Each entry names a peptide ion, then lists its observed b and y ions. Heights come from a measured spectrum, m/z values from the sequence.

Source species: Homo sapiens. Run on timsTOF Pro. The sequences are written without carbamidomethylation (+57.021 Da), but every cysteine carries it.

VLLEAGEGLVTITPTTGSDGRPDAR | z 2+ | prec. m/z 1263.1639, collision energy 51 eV
246.156	85	y2
583.345	46	b6
671.358	44	y6
712.388	65	b7
882.493	75	b9
1031.486	63	y10
1195.693	100	b12
1393.794	19	b14

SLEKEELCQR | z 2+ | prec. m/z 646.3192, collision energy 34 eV
463.208	48	y3
576.292	63	y4
587.304	75	b5
705.335	100	y5
716.346	48	b6
834.377	63	y6
962.472	54	y7
1091.515	30	y8

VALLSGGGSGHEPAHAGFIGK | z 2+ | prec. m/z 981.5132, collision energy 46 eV
204.134	67	y2
397.281	16	b4
464.287	41	y4
484.313	16	b5
521.308	100	y5
592.345	57	y6
729.404	41	y7
897.494	46	y9
936.490	16	b11
1026.537	65	y10
1065.532	43	b12
1163.596	71	y11
1307.649	19	y13

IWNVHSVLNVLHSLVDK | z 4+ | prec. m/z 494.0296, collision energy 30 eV
262.140	85	y2
300.171	42	b2
349.695	40	y6²⁺
361.208	26	y3
406.237	26	y7²⁺
414.214	33	b3
455.771	34	y8²⁺
474.292	89	y4
512.793	52	y9²⁺
513.282	33	b4
561.324	64	y5
569.335	39	y10²⁺
650.341	8	b5
662.385	60	y12²⁺
698.383	100	y6
706.893	24	b12²⁺
730.915	63	y13²⁺
737.373	17	b6
811.467	51	y7
836.441	52	b7
837.470	26	y15²⁺
910.536	8	y8
949.525	8	b8
1024.579	37	y9
1063.568	32	b9
1137.663	28	y10
1162.637	32	b10
1236.731	34	y11
1323.763	39	y12